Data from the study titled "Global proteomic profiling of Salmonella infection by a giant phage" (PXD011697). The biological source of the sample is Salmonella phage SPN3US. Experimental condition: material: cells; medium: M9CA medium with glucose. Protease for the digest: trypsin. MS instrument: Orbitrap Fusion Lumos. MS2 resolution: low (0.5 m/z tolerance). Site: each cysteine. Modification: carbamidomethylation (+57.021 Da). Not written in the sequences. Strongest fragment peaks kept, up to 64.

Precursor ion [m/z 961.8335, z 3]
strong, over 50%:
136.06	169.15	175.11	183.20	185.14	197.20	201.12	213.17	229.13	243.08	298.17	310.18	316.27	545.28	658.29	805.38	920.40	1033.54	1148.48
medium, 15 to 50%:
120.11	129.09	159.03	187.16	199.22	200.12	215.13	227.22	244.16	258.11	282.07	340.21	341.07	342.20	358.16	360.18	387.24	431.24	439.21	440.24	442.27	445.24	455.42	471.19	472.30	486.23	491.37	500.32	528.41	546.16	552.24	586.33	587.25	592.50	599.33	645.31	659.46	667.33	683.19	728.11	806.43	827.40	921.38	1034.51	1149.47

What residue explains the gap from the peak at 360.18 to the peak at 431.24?
For a gap of 71.06, the match is alanine (A), with residue mass 71.04.

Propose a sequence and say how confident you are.
LVEEGAEVTAGQPVLELDLDFLNANAR
Confidence: high, 99%

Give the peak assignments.
120.11	immonium F
175.11	y1
185.14	a2
213.17	b2
360.18	y3
431.24	y4
471.19	b4
545.28	y5
546.16	y5 isotope
599.33	b6
658.29	y6
805.38	y7
806.43	y7 isotope
827.40	b8
920.40	y8
921.38	y8 isotope
1033.54	y9
1034.51	y9 isotope
1148.48	y10
1149.47	y10 isotope

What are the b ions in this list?
b2, b4, b6 and b8.

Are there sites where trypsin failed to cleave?
No.

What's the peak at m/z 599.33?
m/z 599.33 corresponds to b6, i.e. the first 6 residues (LVEEGA), charge 1+.